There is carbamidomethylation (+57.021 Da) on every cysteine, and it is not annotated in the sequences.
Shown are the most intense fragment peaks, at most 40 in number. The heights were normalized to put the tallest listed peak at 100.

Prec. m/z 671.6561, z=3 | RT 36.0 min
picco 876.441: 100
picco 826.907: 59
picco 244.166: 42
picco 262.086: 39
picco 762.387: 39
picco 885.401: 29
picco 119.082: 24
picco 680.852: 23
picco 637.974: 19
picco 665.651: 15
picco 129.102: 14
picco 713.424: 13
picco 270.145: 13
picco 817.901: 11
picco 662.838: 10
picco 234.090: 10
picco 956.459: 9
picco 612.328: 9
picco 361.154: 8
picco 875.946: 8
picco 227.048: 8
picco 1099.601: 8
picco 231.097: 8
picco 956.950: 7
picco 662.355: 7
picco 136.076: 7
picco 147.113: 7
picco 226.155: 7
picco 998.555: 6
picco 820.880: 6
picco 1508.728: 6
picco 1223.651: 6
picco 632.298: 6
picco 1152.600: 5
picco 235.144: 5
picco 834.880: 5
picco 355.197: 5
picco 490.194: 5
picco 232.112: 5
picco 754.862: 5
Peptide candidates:
  TCVEYHAFFRLSEEPK: confident, 99%
Modifications: only the fixed ones
Chemical formula: C91H133N23O27S
Monoisotopic mass: 2011.9462 Da
Share of listed intensity explained: 77%
Cleavages seen: 10 of 15
Residues the ladder does not order: F8-E13
Peak labels: {"y14++": 876.44, "y13++": 826.91, "y2": 244.17, "b2": 262.09, "y12++": 762.39, "b14++": 885.40, "y11++": 680.85, "y15+++": 637.97, "parent-H2O+++": 665.65, "y1-H2O": 129.10, "y13-H2O++": 817.90, "a2": 234.09, "y15++": 956.46, "y10++": 612.33, "b3": 361.15, "immonium Y": 136.08, "y1": 147.11, "y2-H2O": 226.16, "b13++": 820.88, "y10": 1223.65, "y9": 1152.60, "y3-H2O": 355.20, "b4": 490.19}

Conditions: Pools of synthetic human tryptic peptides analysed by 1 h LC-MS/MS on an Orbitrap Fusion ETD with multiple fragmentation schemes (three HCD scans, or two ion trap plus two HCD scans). Conditions of this sample: run type: standard. Fragmented using HCD. The peptides are synthetic standards.